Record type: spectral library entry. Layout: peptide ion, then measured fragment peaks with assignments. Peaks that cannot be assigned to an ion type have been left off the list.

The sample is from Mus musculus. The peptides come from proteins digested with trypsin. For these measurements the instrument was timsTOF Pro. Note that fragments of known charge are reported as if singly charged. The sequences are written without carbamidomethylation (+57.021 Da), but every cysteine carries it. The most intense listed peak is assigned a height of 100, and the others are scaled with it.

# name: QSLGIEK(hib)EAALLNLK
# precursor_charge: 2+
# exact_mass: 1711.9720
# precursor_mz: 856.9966
#Ion m/z	Relative	annotation
311.172	2	b3-H2O
341.218	2	internal LLN
369.171	1	b4-NH3
386.203	1	b4
454.301	2	internal LLNL
481.275	1	b5-H2O
482.265	1	b5-NH3
487.320	5	y4
499.290	2	b5
557.303	2	b10^2
600.415	2	y5
611.300	4	b6-NH3
628.327	2	b6
670.380	5	b12^2
671.443	4	y6
742.483	5	y7
825.448	2	b7-NH3
871.531	7	y8
1085.658	5	y9
1214.695	2	y10
1339.747	1	b12
1435.760	1	b13-H2O
1497.890	7	y13
1712.980	100	precursor
$$$$
Assignment confidence: 0.90

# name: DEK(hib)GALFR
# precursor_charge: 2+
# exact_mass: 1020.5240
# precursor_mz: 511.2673
#Ion m/z	Relative	annotation
217.081	1	a2
245.074	2	b2
322.189	4	y2
380.726	2	y6-NH3^2
431.215	1	a3
435.273	9	y3
441.197	7	b3-H2O
459.208	31	b3
506.309	9	y4
516.226	4	b4
546.305	1	y5-NH3
563.327	100	y5
569.258	2	b5-H2O
587.267	7	b5
700.347	4	b6
760.439	2	y6-NH3
777.459	78	y6
906.502	5	y7
1021.527	80	precursor
$$$$
Assignment confidence: 0.90

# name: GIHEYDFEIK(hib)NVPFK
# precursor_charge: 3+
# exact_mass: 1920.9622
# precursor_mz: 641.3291
#Ion m/z	Relative	annotation
391.234	40	y3
466.284	6	y7^2
490.307	10	y4
522.300	4	y8-NH3^2
530.811	4	y8^2
552.753	11	b9^2
604.343	71	y5
715.308	12	b6
814.898	5	b13^2
818.477	100	y6
844.363	9	b7-H2O
862.369	43	b7
931.563	40	y7
963.419	4	a8
973.394	5	b8-H2O
991.414	60	b8
1104.505	25	b9
1318.635	46	b10
1432.666	20	b11
1513.740	6	b12-H2O
1531.745	41	b12
$$$$
Assignment confidence: 0.90